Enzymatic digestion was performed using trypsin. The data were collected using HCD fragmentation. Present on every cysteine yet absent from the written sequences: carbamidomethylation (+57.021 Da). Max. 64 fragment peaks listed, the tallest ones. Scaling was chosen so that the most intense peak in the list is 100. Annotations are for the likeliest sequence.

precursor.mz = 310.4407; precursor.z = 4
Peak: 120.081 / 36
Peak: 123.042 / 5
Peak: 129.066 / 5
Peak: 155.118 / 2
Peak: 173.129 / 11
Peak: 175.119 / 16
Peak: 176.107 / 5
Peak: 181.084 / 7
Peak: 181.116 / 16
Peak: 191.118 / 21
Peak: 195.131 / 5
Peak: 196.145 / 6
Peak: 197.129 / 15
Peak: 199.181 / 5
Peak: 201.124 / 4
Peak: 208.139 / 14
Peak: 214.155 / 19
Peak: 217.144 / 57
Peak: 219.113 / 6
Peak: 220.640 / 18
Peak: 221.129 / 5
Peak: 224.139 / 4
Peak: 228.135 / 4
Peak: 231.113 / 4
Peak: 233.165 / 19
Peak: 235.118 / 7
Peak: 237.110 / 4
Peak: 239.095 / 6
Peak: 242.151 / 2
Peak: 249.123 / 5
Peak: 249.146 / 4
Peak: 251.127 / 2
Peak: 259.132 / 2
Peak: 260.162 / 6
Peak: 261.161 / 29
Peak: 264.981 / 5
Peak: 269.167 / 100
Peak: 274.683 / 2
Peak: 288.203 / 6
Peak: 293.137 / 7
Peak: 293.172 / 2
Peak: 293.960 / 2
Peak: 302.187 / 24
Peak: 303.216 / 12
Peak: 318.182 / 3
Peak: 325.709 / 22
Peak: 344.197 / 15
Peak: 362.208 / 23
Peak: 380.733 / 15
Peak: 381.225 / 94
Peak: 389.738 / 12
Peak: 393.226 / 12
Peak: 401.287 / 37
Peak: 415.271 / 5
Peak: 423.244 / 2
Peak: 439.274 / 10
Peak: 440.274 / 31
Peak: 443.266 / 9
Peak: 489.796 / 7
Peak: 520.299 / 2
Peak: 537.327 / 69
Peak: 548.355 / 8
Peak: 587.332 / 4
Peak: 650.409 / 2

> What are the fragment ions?
120.081 is imm F, 173.129 is TV-CO internal, 175.119 is y_1, 201.124 is TV internal, 214.155 is QI-CO internal, 220.640 is y_3(2+), 221.129 is FT-CO internal, 228.135 is VQ internal, 231.113 is FT-H2O internal, 233.165 is a_2, 235.118 is PH internal, 242.151 is QI internal, 249.123 is FT internal, 260.162 is y_6(3+), 261.161 is b_2, 269.167 is y_4(2+), 303.216 is y_2, 325.709 is y_5(2+), 344.197 is b_3-H2O, 362.208 is b_3, 381.225 is y_6-NH3(2+), 389.738 is y_6(2+), 423.244 is y_3-NH3, 439.274 is y_7(2+), 440.274 is y_3, 443.266 is b_4-H2O, 489.796 is y_8(2+), 520.299 is y_4-NH3, 537.327 is y_4, 650.409 is y_5

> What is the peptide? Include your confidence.
1. LFTVQIPHKR (confidence 99%)

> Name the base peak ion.
The peak at m/z 269.167 is the ion y_4(2+), which here means the last 4 residues (PHKR), charge 2+.

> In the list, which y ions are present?
y1, y2, y3, y4, y5, y6, y7 and y8.

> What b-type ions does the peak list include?
b2 and b3.

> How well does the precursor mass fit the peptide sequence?
Computed m/z 310.4397, giving +3.4 ppm error.